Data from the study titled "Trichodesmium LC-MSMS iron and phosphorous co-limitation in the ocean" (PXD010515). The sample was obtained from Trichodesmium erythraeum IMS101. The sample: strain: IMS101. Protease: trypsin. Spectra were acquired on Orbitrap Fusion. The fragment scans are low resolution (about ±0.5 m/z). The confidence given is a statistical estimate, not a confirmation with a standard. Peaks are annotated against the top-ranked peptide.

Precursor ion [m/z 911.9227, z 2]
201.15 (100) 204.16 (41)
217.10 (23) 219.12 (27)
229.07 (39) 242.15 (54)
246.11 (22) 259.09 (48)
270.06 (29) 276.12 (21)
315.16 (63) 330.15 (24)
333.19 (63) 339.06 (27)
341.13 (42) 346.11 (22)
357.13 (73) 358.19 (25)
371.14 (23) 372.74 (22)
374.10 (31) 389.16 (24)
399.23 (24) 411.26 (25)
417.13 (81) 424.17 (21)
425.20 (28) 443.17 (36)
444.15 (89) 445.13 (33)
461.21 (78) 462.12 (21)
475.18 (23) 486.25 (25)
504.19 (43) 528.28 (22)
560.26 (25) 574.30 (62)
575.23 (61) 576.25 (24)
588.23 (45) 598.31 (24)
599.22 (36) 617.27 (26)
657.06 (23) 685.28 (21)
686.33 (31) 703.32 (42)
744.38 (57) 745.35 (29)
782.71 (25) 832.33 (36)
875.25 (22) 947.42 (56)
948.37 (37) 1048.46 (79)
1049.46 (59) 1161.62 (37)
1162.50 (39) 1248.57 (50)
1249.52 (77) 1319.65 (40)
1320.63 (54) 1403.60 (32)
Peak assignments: 201.15 = a2, 204.16 = y2, 229.07 = b2, 333.19 = y3, 339.06 = b3-H2O, 357.13 = b3, 358.19 = b3 13C, 461.21 = y4, 462.12 = y4 13C, 486.25 = b4-H2O, 504.19 = b4, 574.30 = y5, 685.28 = y6-H2O, 703.32 = y6, 832.33 = y7, 947.42 = y8, 948.37 = y8 13C, 1048.46 = y9, 1049.46 = y9 13C, 1161.62 = y10, 1248.57 = y11, 1249.52 = b11, 1319.65 = y12
Best hit: DLQM[+15.9949]ASLTDEEIQEGK (confidence 99%)
Elemental formula: C74H123N19O32S
Precursor mass error: +0.3 ppm
Share of listed intensity explained: 44%
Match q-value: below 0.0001
Observed mass: 1821.831 Da